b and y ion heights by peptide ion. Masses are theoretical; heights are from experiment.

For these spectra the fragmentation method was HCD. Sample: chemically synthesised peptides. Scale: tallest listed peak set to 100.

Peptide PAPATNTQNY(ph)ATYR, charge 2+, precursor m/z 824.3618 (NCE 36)
169.097 100 b2
175.119 30 y1
266.150 10 b3
337.187 7 b4
338.182 17 y2
439.230 23 y3
510.267 25 y4
548.727 4 y8(2+)
740.317 33 y12(2+)
753.297 24 y5
867.340 56 y6
1096.446 50 y8
1210.489 40 y9
1311.536 51 y10
1382.574 26 y11
1479.626 19 y12

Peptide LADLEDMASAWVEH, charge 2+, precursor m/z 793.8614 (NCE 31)
156.077 37 y1
185.128 23 b2
285.119 24 y2
300.155 100 b3
384.188 29 y3
413.239 8 b4
542.282 5 b5
570.267 22 y4
641.304 15 y5
657.309 7 b6
728.336 31 y6
788.349 3 b7
799.373 32 y7
859.387 1 b8
930.414 19 y8
1045.441 38 y9
1174.483 27 y10
1287.567 6 y11
1402.594 10 y12
1473.631 3 y13

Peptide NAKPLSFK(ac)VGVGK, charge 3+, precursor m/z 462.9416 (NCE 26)
147.113 12 y1
186.087 4 b2
204.134 32 y2
230.150 8 y5(2+)
303.203 8 y3
315.203 13 y6(2+)
360.224 72 y4
388.737 22 y7(2+)
459.293 100 y5
464.766 14 b8(2+)
524.319 9 b5
537.321 25 y10(2+)
601.369 26 y11(2+)
611.351 23 b6
629.398 56 y6
636.887 15 y12(2+)
758.420 17 b7
776.466 44 y7
863.499 13 y8
928.525 10 b8
1073.635 9 y10

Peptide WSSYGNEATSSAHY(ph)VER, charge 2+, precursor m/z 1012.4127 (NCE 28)
175.119 39 y1
304.162 16 y2
361.151 9 b3
403.230 32 y3
646.260 50 y4
722.299 11 y12(2+)
750.809 62 y13(2+)
783.319 52 y5
824.321 8 b7
832.341 54 y14(2+)
854.356 31 y6
875.857 97 y15(2+)
919.373 39 y16(2+)
941.388 59 y7
1028.420 79 y8
1129.467 100 y9
1200.505 85 y10
1443.590 12 y12
1500.611 40 y13

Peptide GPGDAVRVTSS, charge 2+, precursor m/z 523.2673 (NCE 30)
106.050 5 y1
155.081 38 b2
193.082 25 y2
212.103 24 b3
294.130 7 y3
327.130 43 b4
398.167 10 b5
427.230 6 b9(2+)
470.746 14 b10(2+)
494.757 69 y10(2+)
549.299 27 y5
648.367 32 y6
653.337 12 b7
719.405 55 y7
752.405 14 b8
834.432 28 y8
853.453 23 b9
891.453 100 y9

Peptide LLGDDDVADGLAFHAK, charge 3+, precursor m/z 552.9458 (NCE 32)
147.113 6 y1
218.150 16 y2
227.175 28 b2
284.197 3 b3
287.161 2 y5(2+)
343.703 3 y6(2+)
355.209 36 y3
372.214 4 y7(2+)
399.224 3 b4
429.727 4 y8(2+)
465.246 5 y9(2+)
502.277 32 y4
514.251 3 b5
514.780 4 y10(2+)
572.293 3 y11(2+)
573.314 58 y5
629.278 18 b6
629.807 6 y12(2+)
686.398 10 y6
715.831 27 y14(2+)
728.346 8 b7
743.420 52 y7
772.373 11 y15(2+)
799.383 2 b8
858.447 63 y8
929.484 100 y9
971.432 3 b10
1028.552 13 y10
1143.579 6 y11
1258.606 3 y12

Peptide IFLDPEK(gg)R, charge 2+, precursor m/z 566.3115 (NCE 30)
175.119 4 y1
261.160 47 b2
322.180 16 y4(2+)
374.244 3 b3
379.693 4 y5(2+)
417.257 7 y2
436.235 3 y6(2+)
489.271 5 b4
509.769 5 y7(2+)
546.299 1 y3
643.352 100 y4
758.379 41 y5
871.463 59 y6
1018.532 12 y7